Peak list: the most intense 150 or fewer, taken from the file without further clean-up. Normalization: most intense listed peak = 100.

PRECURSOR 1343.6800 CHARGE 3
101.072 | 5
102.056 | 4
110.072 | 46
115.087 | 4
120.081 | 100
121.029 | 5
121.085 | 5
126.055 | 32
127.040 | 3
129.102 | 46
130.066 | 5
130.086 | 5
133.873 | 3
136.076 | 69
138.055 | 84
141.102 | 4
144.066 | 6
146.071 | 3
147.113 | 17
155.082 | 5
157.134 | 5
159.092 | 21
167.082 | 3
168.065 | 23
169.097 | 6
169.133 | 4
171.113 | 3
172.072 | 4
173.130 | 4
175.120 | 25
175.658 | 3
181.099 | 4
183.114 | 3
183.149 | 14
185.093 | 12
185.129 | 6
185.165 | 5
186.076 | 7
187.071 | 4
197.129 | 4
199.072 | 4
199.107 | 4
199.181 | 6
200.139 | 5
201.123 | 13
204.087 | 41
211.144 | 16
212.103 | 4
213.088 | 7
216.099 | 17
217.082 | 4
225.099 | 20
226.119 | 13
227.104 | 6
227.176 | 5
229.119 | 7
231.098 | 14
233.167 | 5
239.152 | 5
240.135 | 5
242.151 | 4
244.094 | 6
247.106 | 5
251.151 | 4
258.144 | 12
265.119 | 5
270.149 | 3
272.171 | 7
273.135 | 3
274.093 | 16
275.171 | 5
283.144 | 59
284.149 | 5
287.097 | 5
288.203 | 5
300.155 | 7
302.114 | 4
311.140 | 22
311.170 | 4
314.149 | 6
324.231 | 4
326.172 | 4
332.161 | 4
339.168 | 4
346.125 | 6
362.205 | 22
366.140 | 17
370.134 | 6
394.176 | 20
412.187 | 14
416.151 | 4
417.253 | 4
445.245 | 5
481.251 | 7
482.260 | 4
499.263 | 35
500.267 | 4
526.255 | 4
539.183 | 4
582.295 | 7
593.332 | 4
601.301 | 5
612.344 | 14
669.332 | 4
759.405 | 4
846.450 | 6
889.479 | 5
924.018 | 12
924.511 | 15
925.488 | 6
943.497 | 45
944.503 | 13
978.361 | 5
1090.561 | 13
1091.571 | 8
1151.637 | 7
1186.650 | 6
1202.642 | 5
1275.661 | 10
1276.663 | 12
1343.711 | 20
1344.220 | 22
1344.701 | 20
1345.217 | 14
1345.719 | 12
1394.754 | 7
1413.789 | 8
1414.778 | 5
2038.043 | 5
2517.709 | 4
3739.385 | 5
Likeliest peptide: FYTEDGNWDLVGNNTPIFFIRDPILFPSFIHSQK isolated at M+1 (0.60) / FYTEDGNWDLVGN[+0.9840]NTPIFFIRDPILFPSFIHSQK (0.15) / FYTEDGNWDLVGNN[+0.9840]TPIFFIRDPILFPSFIHSQK (0.15)
Species: Homo sapiens
Observed mass: 4028.018 Da (M+1 peak)
What each peak is (first sequence): y_1 at 147.11, y_2 at 275.17, y_3 at 362.21, y_4 at 499.26, y_5 at 612.34, y_6 at 759.41, y_7 at 846.45, y_8 at 943.50, y_9 at 1090.56, y_12 at 1413.79, y_19^2 at 1151.64, b_2 at 311.14, b_3 at 412.19, y_1-H2O at 129.10, y_1-NH3 at 130.09, y_2-NH3 at 258.14, y_4-H2O at 481.25, y_8-H2O at 925.49, y_10-H2O^2 at 593.33, b_3-H2O at 394.18, a_2 at 283.14, internal PS-H2O at 167.08, internal TP-CO at 171.11, internal GN at 172.07, internal TP-H2O at 181.10, internal PI-CO at 183.15, internal PS at 185.09, internal TP at 199.11, internal IL-CO at 199.18, internal DL-CO at 201.12, internal PI at 211.14, internal DP at 213.09, internal NT at 216.10, internal HS at 225.10, internal IL at 227.18, internal DL at 229.12, internal TE at 231.10, internal YT-H2O at 247.11, internal IH at 251.15, internal YT at 265.12, internal DGN at 287.10, internal WD at 302.11, internal FPS-H2O at 314.15, internal DPI at 326.17, internal FPS at 332.16, internal TED at 346.13, internal LFPS at 445.25, internal PSFIHS at 669.33, imm. Q at 101.07, imm. E at 102.06, imm. H at 110.07, imm. F at 120.08, imm. Y at 136.08, imm. W at 159.09, imm. F+i at 121.09, a_2+i at 284.15, y_4+i at 500.27, y_8+i at 944.50, y_9+i at 1091.57

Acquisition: The sample was sourced from Homo sapiens. Sample conditions: material: primary fibroblasts; treatment: interleukin 1-beta; extract: cytoplasmic fraction; method: Q Exactive, data-dependent, label-free. Digest: trypsin. The experiment used HCD for fragmentation.